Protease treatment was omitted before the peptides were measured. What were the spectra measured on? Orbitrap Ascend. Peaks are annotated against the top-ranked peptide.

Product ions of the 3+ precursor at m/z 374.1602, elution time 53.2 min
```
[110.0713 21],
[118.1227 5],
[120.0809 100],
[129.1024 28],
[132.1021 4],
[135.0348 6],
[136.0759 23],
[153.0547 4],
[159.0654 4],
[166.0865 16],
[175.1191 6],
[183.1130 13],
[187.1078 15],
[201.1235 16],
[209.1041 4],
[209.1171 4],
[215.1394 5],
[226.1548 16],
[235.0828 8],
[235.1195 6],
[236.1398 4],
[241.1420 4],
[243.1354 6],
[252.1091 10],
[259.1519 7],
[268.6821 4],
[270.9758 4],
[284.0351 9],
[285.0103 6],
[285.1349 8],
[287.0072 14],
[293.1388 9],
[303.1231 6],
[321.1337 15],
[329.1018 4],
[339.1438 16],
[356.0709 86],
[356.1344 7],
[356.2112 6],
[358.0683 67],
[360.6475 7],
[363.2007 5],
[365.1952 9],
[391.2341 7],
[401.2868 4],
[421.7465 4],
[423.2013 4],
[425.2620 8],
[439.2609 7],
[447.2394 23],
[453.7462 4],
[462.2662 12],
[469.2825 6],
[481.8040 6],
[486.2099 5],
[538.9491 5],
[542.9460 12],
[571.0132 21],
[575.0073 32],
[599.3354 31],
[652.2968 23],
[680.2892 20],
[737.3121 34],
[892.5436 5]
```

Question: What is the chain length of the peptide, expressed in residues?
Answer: Peptide length = 10 residues.

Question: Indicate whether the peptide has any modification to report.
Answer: No, there is none to report.

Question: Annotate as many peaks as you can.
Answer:
immonium H 110.0713
immonium F 120.0809
y(1) 166.0865
b(2)-NH3 235.0828
b(2) 252.1091
internal SGHG 339.1438
b(7)-NH3++ 360.6475
b(4) 486.2099
a(6) 652.2968
b(6) 680.2892
b(7) 737.3121

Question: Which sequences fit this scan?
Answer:
  NHFSGHGMSF, probability 95%

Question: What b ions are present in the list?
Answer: b2, b4, b6 and b7.